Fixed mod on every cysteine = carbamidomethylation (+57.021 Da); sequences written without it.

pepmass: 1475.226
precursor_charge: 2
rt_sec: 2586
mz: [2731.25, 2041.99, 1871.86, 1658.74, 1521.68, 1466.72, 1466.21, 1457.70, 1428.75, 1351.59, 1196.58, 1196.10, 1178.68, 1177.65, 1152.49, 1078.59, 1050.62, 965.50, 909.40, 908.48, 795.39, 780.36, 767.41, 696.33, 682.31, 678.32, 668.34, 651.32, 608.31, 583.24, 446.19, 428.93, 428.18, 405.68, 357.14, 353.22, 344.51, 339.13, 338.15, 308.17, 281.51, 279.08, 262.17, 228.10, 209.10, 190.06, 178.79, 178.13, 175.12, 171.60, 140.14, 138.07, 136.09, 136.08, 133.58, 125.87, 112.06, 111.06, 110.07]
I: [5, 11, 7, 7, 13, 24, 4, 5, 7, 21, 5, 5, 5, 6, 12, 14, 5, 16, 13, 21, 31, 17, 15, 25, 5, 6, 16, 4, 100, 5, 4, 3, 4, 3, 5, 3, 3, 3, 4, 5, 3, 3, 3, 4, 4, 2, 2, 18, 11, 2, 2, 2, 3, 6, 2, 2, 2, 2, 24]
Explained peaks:
175.12: y1
608.31: y5
780.36: y7
909.40: y8
1152.49: y10
1351.59: y12
1521.68: y14
1658.74: y15
1871.86: y17
2041.99: y19
1196.10: y22^2+
696.33: b7
795.39: b8
908.48: b9
965.50: b10
1078.59: b11
1177.65: b12
1428.75: b14
678.32: b7-H2O
668.34: a7
767.41: a8
1466.21: parent-H2O^2+
1466.72: parent-NH3^2+
209.10: int. AH
308.17: int. AHV
338.15: int. EAH
110.07: H immonium
136.08: Y immonium
Candidates, best first:
- LSGTEAHVLGLVNHAVAQNEEGDAAYQR (prob. 99%)
Modifications: none; Calculated mass: 2948.4377 Da; Matched intensity: 79%; Bonds covered: 15 of 27; Species: Homo sapiens; Measured neutral mass: 2948.437 Da; Residues the ladder does not order: L1-A6, A15-V16, A17-Q18, N19-E20, G22-D23, A24-Q27

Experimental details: The sample derives from Homo sapiens. Digestion: trypsin. Fragment ions were generated by HCD.